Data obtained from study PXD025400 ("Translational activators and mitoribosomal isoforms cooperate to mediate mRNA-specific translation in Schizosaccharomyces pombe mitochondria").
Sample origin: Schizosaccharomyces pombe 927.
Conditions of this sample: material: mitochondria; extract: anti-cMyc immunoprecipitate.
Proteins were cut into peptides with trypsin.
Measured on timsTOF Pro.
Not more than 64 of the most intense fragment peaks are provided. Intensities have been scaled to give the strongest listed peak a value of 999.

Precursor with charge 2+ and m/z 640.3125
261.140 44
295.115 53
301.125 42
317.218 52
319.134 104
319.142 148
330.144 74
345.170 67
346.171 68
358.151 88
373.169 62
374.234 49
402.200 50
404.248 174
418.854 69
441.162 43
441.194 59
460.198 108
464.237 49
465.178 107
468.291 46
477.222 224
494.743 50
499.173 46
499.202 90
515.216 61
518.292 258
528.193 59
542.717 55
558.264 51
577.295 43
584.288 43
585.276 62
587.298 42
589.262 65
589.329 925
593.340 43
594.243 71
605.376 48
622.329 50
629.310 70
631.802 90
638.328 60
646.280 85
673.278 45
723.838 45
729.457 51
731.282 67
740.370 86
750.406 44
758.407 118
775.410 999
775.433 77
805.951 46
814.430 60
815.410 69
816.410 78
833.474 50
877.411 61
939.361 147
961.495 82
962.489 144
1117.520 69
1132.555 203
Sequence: FGNWWANSGLK - 99%
Modifications: none
Theoretical neutral mass: 1278.6146 Da
Precursor mass error: -3.2 ppm
Backbone bonds with an ion: 7 of 10
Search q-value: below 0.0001
Observed mass: 1278.610 Da
Order taken from the database: G2-N3, G9-K11
Ions assigned:
261.140 44 n/a
295.115 53 n/a
301.125 42 b3-H2O
317.218 52 y3
319.134 104 n/a
319.142 148 b3
330.144 74 internal ANSG
345.170 67 internal WW-CO
346.171 68 n/a
358.151 88 internal GNW
373.169 62 internal WW
374.234 49 n/a
402.200 50 n/a
404.248 174 y4
418.854 69 n/a
441.162 43 n/a
441.194 59 n/a
460.198 108 n/a
464.237 49 n/a
465.178 107 n/a
468.291 46 n/a
477.222 224 n/a
494.743 50 n/a
499.173 46 n/a
499.202 90 n/a
515.216 61 n/a
518.292 258 y5
528.193 59 n/a
542.717 55 n/a
558.264 51 y10-NH3^2+
577.295 43 n/a
584.288 43 n/a
585.276 62 n/a
587.298 42 n/a
589.262 65 n/a
589.329 925 y6
593.340 43 n/a
594.243 71 n/a
605.376 48 n/a
622.329 50 n/a
629.310 70 n/a
631.802 90 prec-NH3^2+
638.328 60 n/a
646.280 85 n/a
673.278 45 b5-H2O
723.838 45 n/a
729.457 51 n/a
731.282 67 n/a
740.370 86 n/a
750.406 44 n/a
758.407 118 n/a
775.410 999 y7
775.433 77 n/a
805.951 46 n/a
814.430 60 n/a
815.410 69 n/a
816.410 78 n/a
833.474 50 n/a
877.411 61 n/a
939.361 147 n/a
961.495 82 y8
962.489 144 n/a
1117.520 69 n/a
1132.555 203 y10